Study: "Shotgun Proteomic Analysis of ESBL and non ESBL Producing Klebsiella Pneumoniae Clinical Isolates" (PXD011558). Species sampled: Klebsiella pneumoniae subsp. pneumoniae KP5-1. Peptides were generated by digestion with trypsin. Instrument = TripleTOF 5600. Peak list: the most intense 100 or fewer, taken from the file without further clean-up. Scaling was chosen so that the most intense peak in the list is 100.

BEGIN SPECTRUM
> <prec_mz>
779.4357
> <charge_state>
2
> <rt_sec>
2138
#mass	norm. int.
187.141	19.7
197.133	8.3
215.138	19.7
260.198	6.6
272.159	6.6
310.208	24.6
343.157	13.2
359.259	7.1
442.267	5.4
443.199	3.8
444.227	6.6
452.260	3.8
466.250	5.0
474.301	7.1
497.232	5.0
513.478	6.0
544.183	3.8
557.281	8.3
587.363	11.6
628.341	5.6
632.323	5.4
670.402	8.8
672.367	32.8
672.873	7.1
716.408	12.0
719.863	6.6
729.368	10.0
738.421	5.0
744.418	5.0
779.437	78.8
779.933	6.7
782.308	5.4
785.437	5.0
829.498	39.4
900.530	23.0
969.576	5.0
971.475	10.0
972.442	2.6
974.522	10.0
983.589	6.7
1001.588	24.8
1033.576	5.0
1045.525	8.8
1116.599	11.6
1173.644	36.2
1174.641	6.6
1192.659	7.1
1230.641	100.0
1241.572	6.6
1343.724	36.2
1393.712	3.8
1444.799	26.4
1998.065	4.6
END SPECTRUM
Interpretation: ITLGGDTAIELDVLK
Chance of being right: 0.99
Modifications: none | Chemical formula: C69H120N16O24 | Monoisotopic mass: 1556.8661 Da | Share of listed intensity explained: 82% | Neutral mass: 1556.857 Da
Fragment ions:
- y12+, 1230.641
- precursor++, 779.437
- y7+, 829.498
- y11+, 1173.644
- y13+, 1343.724
- y13++, 672.367
- y14+, 1444.799
- y9+, 1001.588
- b3-H2O+, 310.208
- y8+, 900.530
- a2+, 187.141
- b2+, 215.138
- int. LGGD, 343.157
- y6+, 716.408
- y10+, 1116.599
- y5+, 587.363
- b10+, 971.475
- b8+, 729.368
- b2-H2O+, 197.133
- b6+, 557.281
- y4+, 474.301
- y13++ iso1, 672.873
- y3+, 359.259
- precursor++ iso1, 779.933
- y9-H2O+, 983.589
- y11+ iso1, 1174.641
- y2+, 260.198
- int. TLG, 272.159
- b5+, 442.267
- b14-H2O+, 1393.712